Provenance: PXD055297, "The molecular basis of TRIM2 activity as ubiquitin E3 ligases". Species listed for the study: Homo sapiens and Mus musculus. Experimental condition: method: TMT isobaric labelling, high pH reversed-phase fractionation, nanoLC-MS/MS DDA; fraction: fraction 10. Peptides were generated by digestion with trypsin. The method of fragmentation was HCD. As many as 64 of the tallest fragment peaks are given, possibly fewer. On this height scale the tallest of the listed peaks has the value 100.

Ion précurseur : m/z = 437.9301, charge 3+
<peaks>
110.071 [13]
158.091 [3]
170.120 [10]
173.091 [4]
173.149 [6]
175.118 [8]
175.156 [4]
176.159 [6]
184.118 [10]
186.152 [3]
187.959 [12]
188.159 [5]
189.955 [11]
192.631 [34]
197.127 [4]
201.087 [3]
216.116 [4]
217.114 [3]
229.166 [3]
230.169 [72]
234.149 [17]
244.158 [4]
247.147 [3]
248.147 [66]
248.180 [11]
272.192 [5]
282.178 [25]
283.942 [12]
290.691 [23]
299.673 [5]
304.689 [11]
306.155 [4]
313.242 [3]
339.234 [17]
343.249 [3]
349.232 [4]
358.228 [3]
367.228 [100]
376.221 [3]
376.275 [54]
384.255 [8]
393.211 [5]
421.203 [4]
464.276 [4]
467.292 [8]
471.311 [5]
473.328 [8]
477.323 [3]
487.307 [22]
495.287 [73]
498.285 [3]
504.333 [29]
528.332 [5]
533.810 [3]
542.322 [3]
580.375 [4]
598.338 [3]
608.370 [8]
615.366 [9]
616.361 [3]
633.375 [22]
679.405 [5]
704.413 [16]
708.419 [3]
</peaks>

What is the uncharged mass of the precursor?
The m/z less the proton mass (1.00728), all multiplied by 3, is 1310.768 Da.

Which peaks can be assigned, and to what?
376.275 (y1 +K(tmt)) | 504.333 (y2 +Q) | 633.375 (y3 +E) | 704.413 (y4 +A) | 367.228 (b1 +(tmt)-H) | 184.118 (b1++) | 495.287 (b2 +Q) | 248.147 (b2++) | 608.370 (b3 +L) | 304.689 (b3++) | 679.405 (b4 +A) | 487.307 (y2-NH3) | 244.158 (y2-NH3++) | 615.366 (y3-H2O) | 464.276 (y6-H2O++) | 339.234 (a1) | 467.292 (a2) | 580.375 (a3) | 173.091 (int(AE-CO)) | 201.087 (int(AE)) | 110.071 (immonium H) | 230.169 (intact tag)

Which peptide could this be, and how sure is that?
(tmt)-HQLAEQK(tmt) [near certain, 99%]

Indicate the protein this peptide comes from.
E3 ubiquitin-protein ligase NRDP1 (RNF41, Q9H4P4, Homo sapiens), residues 161 to 167 (not unique: other genes encoding it, 1).

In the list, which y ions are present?
y1, y2, y3 and y4.

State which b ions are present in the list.
b1, b2, b3 and b4.